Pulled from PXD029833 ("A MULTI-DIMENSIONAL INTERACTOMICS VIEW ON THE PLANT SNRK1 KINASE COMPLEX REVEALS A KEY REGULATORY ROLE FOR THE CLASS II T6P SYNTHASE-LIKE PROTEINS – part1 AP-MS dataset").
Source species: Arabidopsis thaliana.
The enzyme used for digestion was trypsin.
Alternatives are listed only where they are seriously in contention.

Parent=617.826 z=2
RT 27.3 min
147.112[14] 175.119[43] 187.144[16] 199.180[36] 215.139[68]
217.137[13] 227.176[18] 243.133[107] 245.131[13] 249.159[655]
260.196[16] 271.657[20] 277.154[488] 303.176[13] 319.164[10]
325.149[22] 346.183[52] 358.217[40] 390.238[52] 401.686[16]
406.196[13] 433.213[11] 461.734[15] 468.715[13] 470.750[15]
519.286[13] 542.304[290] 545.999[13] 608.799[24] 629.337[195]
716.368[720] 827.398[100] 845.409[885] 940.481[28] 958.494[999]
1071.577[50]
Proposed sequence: YLIESSPVGNR
Probability: 99%
Also possible: none found
Mods: none; Theoretical neutral mass: 1233.6354 Da; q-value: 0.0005; Measured neutral mass: 1233.637 Da
Peak annotations:
m/z 175.119: y1
m/z 346.183: y3
m/z 542.304: y5
m/z 271.657: y5++
m/z 629.337: y6
m/z 716.368: y7
m/z 845.409: y8
m/z 958.494: y9
m/z 1071.577: y10
m/z 277.154: b2
m/z 390.238: b3
m/z 519.286: b4
m/z 827.398: y8-H2O
m/z 940.481: y9-H2O
m/z 470.750: y9-H2O++
m/z 249.159: a2
m/z 199.180: internal LI-CO
m/z 215.139: internal IE-CO
m/z 227.176: internal LI
m/z 243.133: internal IE